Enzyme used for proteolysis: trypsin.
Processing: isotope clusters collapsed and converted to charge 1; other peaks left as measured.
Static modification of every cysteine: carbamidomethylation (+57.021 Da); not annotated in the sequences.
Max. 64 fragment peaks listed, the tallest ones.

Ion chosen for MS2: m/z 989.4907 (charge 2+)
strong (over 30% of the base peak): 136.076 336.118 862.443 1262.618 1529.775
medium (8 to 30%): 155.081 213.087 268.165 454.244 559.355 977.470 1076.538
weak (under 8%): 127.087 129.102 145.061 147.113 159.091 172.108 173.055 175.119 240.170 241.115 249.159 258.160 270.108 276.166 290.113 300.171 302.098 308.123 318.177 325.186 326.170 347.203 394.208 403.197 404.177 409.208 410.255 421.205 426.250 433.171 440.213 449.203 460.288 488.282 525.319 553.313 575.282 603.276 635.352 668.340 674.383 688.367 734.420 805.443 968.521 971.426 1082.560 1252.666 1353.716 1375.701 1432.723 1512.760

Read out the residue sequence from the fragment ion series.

From precursor m/z 989.4907 and charge 2+, the neutral mass comes to 1976.967 Da.

y ladder (C-terminus first), start = water + proton (19.018):
y1 175.119: +156.101 = R
y2 276.166: +101.047 = T
y3 347.203: +71.037 = A
y4 460.288: +113.085 = L/I
y5 559.355: +99.067 = V
y6 674.383: +115.028 = D
y8 862.443: +188.060 = possibly G + M, or S + T (order not shown)
y9 977.470: +115.027 = D
y10 1076.538: +99.068 = V
y11 1262.618: +186.080 = W
y12 1375.701: +113.083 = L/I
y13 1432.723: +57.022 = G
y14 1529.775: +97.052 = P
Difference between MH+ and the last y ion: 448.20 = a stretch of undetermined residues

The b-ion series, read from the N-terminus, with a start of 1.007 (one proton):
b2 173.055: +172.048 = possibly D + G (order not shown)
b3 336.118: +163.063 = Y
b4 449.203: +113.085 = L/I
b6 603.276: +154.073 = possibly G + P (order not shown)

What the steps support is (172.048 Da)YLPGLWVD(188.060 Da)DVLATR; they leave the rest open. L is written for L/I.

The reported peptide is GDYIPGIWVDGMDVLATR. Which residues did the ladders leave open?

- GD: calculated 172.048, observed 172.048
- GM: calculated 188.062, observed 188.060
The whole peptide comes to 1976.967 Da, against 1976.967 measured.

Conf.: 0.99
Marked peaks: {"175.119": "y1", "276.166": "y2", "347.203": "y3", "460.288": "y4", "559.355": "y5", "674.383": "y6", "862.443": "y8", "977.470": "y9", "1076.538": "y10", "1262.618": "y11", "1375.701": "y12", "1432.723": "y13", "1529.775": "y14", "173.055": "b2", "336.118": "b3", "449.203": "b4", "603.276": "b6", "1512.760": "y14-17", "145.061": "a2", "308.123": "a3", "421.205": "a4", "575.282": "a6", "127.087": "int. PG-28", "155.081": "int. PG", "268.165": "int. IPG", "300.171": "int. IW", "454.244": "int. PGIW", "553.313": "int. PGIWV", "668.340": "int. PGIWVD", "136.076": "imm. Y", "159.091": "imm. W"}